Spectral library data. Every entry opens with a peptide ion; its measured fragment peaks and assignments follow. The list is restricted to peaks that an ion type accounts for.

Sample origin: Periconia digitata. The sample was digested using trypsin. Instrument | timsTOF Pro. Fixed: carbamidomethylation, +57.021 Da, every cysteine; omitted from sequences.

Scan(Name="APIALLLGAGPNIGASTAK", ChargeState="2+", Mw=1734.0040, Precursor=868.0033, productMz=np.array([282.180, 353.215, 395.260, 411.295, 438.306, 466.297, 508.348, 534.281, 551.389, 579.380, 621.429, 647.363, 664.468, 692.464, 721.491, 727.418, 749.485, 792.533, 820.522, 832.479, 858.462, 859.004, 877.545, 915.486, 986.521, 1043.543, 1156.627, 1201.734, 1269.716, 1382.775, 1735.002]), RelativeIntensity=np.array([12, 13, 26, 18, 26, 105, 33, 56, 72, 250, 25, 15, 15, 288, 11, 13, 79, 13, 169, 12, 195, 25, 91, 276, 110, 543, 260, 22, 58, 44, 1000]), label=["b3", "b4", "internal PIAL", "internal IALL", "a5", "b5", "internal PIALL", "y6", "a6", "b6", "internal PIALLL", "y7", "a7", "b7", "a8", "y16^2", "b8", "a9", "b9", "y18^2", "y9", "precursor-H2O^2", "b10", "y10", "y11", "y12", "y13", "b13", "y14", "y15", "precursor"])
ID confidence: secure, 99%

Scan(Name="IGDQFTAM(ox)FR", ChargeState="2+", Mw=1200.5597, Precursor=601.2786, productMz=np.array([321.156, 414.191, 540.251, 544.238, 561.263, 577.308, 592.774, 641.304, 724.374, 788.375, 852.428, 899.393, 916.437, 1009.464, 1031.447, 1070.464, 1088.484, 1201.565]), RelativeIntensity=np.array([42, 101, 187, 42, 71, 73, 115, 506, 228, 1000, 56, 91, 211, 54, 44, 106, 465, 583]), label=["y5^2", "b4", "y4", "b5-NH3", "b5", "y5-CH4SO", "precursor-NH3^2", "y5", "y6-CH4SO", "y6", "y7-CH4SO", "y7-NH3", "y7", "b9-H2O", "y8", "y9-H2O", "y9", "precursor"])
ID confidence: secure, 99%

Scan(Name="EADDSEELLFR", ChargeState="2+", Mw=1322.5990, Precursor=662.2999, productMz=np.array([298.103, 322.184, 372.173, 435.266, 447.237, 500.160, 548.353, 647.212, 653.301, 659.384, 677.402, 758.242, 776.260, 788.420, 806.432, 871.330, 875.468, 893.469, 1008.489, 1123.531, 1194.564]), RelativeIntensity=np.array([90, 138, 44, 345, 46, 259, 270, 47, 217, 64, 499, 314, 43, 61, 340, 291, 61, 1000, 290, 385, 109]), label=["b3-H2O", "y2", "internal EEL", "y3", "y7^2", "b5-H2O", "y4", "b6", "precursor-H2O^2", "y5-H2O", "y5", "b7-H2O", "b7", "y6-H2O", "y6", "b8-H2O", "y7-H2O", "y7", "y8", "y9", "y10"])
ID confidence: secure, 99%

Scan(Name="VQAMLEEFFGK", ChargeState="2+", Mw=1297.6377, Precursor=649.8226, productMz=np.array([211.108, 299.171, 351.199, 406.157, 430.203, 498.268, 536.266, 627.315, 756.350, 783.362, 869.434, 1000.477, 1071.512, 1181.564, 1182.544]), RelativeIntensity=np.array([33, 42, 101, 14, 24, 65, 21, 52, 218, 55, 492, 291, 1000, 145, 59]), label=["b2-NH3", "b3", "y3", "internal EEF", "b4", "y4", "y9^2", "y5", "y6", "b7-H2O", "y7", "y8", "y9", "y10-H2O", "y10-NH3"])
ID confidence: secure, 99%